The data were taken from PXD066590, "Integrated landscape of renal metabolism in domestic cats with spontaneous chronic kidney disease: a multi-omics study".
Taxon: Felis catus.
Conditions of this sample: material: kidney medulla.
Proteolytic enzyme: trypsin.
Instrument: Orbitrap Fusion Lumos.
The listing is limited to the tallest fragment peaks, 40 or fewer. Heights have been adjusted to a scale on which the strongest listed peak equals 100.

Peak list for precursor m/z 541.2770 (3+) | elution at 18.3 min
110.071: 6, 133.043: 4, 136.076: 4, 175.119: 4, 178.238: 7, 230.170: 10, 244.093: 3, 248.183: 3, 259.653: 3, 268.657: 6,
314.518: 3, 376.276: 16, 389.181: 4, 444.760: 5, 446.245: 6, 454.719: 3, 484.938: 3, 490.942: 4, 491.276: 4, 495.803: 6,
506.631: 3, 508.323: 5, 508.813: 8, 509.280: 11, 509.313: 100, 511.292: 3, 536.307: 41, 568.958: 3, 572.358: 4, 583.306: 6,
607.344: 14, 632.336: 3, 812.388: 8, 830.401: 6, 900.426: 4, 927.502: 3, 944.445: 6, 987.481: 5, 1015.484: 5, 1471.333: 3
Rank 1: NELRDTTNAAC(+57.02)K(+229.16) (secure)
Calculated mass: 1620.8093 Da; Error: -0.1 ppm; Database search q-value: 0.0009; From protein: DSBA-like thioredoxin domain-containing protein (GSTK1, A0ABI7Y9V5); Location: 166-177; Measured neutral mass: 1620.809 Da
Assigned peaks: 133.043 (immonium C(cam)), 230.170 (cleaved tag), 244.093 (b2), 268.657 (y2^2+), 376.276 (y1), 536.307 (y2), 607.344 (y3), 812.388 (b7-H2O), 830.401 (b7), 944.445 (b8), 987.481 (a9), 1015.484 (b9)